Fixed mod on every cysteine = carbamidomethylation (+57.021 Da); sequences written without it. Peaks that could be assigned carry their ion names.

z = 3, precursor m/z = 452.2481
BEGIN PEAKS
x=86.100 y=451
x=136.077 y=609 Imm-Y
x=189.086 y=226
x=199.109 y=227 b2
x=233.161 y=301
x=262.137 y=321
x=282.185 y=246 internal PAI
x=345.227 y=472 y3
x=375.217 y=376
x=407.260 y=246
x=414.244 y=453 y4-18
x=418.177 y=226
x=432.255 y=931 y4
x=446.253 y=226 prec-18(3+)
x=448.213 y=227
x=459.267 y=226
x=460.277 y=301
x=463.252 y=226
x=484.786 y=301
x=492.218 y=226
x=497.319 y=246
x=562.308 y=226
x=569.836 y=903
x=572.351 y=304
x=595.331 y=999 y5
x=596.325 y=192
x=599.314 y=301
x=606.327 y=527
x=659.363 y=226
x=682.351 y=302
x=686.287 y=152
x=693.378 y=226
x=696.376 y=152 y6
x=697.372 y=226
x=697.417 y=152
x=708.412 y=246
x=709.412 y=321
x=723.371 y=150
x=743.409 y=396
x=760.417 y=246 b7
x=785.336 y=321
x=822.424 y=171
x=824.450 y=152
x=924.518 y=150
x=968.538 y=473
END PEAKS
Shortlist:
1. TPAILYTYSGLR	90%
Modifications: none; Formula: C63H99N15O18; Monoisotopic mass: 1353.7293 Da; Precursor error: -5.0 ppm; Intensity explained: 31%; Cleavages seen: 5 of 11; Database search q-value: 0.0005; Order not fixed by the main ion series: T1-P2, A3-Y6, G10-R12

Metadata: organism=Homo sapiens. Deep one-shot shotgun proteome profiling of a human induced pluripotent stem cell line using a two-meter monolithic silica C18 capillary column without prefractionation. Measurements were done in triplicate to build a customized protein database; there are no experimental groups. Sample details: strain: induced pluripotent stem cell line 606A1, passage 46; material: cell lysate. Peptides were generated by digestion with trypsin. Instrument | TripleTOF 5600.